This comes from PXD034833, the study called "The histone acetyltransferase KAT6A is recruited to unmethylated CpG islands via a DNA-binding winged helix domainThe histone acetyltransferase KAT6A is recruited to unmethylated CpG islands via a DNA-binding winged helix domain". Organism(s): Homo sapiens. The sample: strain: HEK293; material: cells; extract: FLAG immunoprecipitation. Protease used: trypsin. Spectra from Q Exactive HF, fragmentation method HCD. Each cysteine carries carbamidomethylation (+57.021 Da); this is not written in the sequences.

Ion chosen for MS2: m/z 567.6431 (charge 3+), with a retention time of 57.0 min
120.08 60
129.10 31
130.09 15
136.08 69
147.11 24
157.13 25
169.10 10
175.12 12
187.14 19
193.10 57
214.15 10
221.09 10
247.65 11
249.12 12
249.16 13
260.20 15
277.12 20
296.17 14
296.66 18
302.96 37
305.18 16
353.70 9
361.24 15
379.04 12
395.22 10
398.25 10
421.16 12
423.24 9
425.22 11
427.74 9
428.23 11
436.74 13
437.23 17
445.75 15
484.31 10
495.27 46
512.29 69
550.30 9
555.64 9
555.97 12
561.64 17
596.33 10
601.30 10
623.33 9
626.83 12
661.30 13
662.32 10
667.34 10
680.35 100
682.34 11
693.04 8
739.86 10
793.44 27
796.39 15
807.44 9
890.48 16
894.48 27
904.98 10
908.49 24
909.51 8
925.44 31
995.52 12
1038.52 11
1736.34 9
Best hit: QLRNPPTTIGMMTLK
How sure: 99%
Formula: C73H129N21O21S2 | Calculated mass: 1699.9113 Da | Precursor error: -2.3 ppm | Explained intensity: 50% | Cleavages seen: 11 of 14 | From protein: Telomeric repeat-binding factor 2 (TERF2, Q15554) | Measured neutral mass: 1699.907 Da | Residues the ladder does not order: Q1-R3
Annotated peaks: {"y1-H2O+": 129.10, "y1-NH3+": 130.09, "y1+": 147.11, "a2+": 214.15, "b4-H2O++": 247.65, "y2+": 260.20, "b5-H2O++": 296.17, "b5-NH3++": 296.66, "b5++": 305.18, "b6++": 353.70, "y3+": 361.24, "b7-H2O++": 395.22, "b3+": 398.25, "internal GMMT": 421.16, "b8-H2O++": 445.75, "b4-NH3+": 495.27, "b4+": 512.29, "precursor-H2O+++": 561.64, "b11-H2O++": 596.33, "internal PTTIGM": 601.30, "y5+": 623.33, "b12-NH3++": 662.32, "y6+": 680.35, "y7+": 793.44, "b7+": 807.44, "b8-H2O+": 890.48, "y8+": 894.48, "b8+": 908.49, "y9+": 995.52}
Likely co-fragmented peptide: GYFEYIEENKYSR, 3+, precursor 566.60. Ions: y1+ 175.12, b2+ 221.09, y3+ 425.22, y6+ 796.39, y7+ 925.44, y8+ 1038.52